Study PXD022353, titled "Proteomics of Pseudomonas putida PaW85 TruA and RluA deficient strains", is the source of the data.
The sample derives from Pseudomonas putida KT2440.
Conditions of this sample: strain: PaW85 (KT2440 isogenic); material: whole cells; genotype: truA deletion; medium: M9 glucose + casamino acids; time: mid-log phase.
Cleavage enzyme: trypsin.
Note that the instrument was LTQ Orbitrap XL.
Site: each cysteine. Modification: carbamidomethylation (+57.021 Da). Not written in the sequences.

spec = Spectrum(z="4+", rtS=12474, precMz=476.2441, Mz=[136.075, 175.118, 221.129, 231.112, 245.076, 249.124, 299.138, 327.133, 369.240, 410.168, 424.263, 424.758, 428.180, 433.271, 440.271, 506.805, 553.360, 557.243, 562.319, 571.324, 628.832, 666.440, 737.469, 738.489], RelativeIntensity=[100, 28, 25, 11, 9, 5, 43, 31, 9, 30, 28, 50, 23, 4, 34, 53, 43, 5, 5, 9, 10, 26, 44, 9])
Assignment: YYTFADEFQAILHRK 0.99
Calculated mass: 1900.9472 Da
Bond coverage: 10 of 14
Measured neutral mass: 1900.947 Da
Order not fixed by the main ion series: F4-A5, H13-K15
Ions assigned:
136.075 → imm(Y)
506.805 → y8++
424.758 → y7-NH3++
737.469 → y6
299.138 → a2
553.360 → y4
440.271 → y3
327.133 → b2
410.168 → b3-H2O
666.440 → y5
221.129 → internal-TF-CO
428.180 → b3
231.112 → internal-TF-H2O
628.832 → y10++
245.076 → internal-DE
369.240 → y6++
571.324 → y9++
562.319 → y9-H2O++
249.124 → internal-TF
557.243 → b4-H2O
433.271 → y7++